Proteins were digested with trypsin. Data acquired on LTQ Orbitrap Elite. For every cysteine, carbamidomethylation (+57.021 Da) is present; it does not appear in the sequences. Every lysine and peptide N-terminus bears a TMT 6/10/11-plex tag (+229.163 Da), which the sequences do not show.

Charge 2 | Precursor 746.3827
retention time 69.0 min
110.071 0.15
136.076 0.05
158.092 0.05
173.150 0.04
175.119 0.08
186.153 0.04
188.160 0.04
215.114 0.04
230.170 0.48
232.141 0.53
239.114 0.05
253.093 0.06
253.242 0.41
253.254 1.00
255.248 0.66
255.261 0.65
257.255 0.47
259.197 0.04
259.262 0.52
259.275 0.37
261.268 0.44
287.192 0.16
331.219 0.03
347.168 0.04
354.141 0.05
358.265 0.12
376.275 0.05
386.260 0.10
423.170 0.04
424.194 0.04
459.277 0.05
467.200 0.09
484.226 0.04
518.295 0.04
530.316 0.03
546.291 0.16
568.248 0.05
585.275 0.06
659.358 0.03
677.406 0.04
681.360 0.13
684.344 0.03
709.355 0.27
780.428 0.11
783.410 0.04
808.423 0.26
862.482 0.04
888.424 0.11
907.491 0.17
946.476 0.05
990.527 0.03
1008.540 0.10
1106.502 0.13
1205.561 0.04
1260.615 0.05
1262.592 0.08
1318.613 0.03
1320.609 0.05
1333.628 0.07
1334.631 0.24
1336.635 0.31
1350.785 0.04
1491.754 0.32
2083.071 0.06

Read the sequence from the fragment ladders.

The precursor, m/z 746.3827 with charge state 2+, has neutral mass 1490.751 Da.

y series | from C-terminus | start H2O + H+ (19.018):
y1 175.119: +156.101 = R
y2 232.141: +57.022 = G
y3 347.168: +115.027 = D
y4 484.226: +137.058 = H
y5 585.275: +101.049 = T
y6 684.344: +99.069 = V
y7 783.410: +99.066 = V
y8 946.476: +163.066 = Y
y9 1106.502: +160.026 = C(+57.02)
Last y ion to MH+: 385.26 = a mass that would fit R, or G + V, after taking off the terminal +229.16

With a proton (1.007) as the starting point, the b ladder from the N-terminus reads:
b1 287.192: +286.185 = G with the terminal +229.16
b2 386.260: +99.068 = V
b3 546.291: +160.031 = C(+57.02)
b4 709.355: +163.064 = Y
b5 808.423: +99.068 = V
b6 907.491: +99.068 = V
b7 1008.540: +101.049 = T
b9 1260.615: +252.075 = a mass that would fit D + H
Mass difference, last b ion to MH+ minus H2O: 213.13 = a mass that would fit G + R

Peptide: GVCYVVTHDGR | calculated mass: 1490.750 Da.

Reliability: 0.99
Peak assignments: 110.071: imm. H, 136.076: imm. Y, 158.092: y1-NH3, 175.119: y1, 215.114: y2-NH3, 230.170: tag ion, 232.141: y2, 259.197: a1, 287.192: b1, 347.168: y3, 354.141: internal THD, 358.265: a2, 386.260: b2, 423.170: internal VCY, 467.200: y4-NH3, 484.226: y4, 518.295: a3, 546.291: b3, 568.248: y5-NH3, 585.275: y5, 681.360: a4, 684.344: y6, 709.355: b4, 780.428: a5, 783.410: y7, 808.423: b5, 907.491: b6, 946.476: y8, 990.527: b7-H2O, 1008.540: b7, 1106.502: y9, 1260.615: b9, 1491.754: prec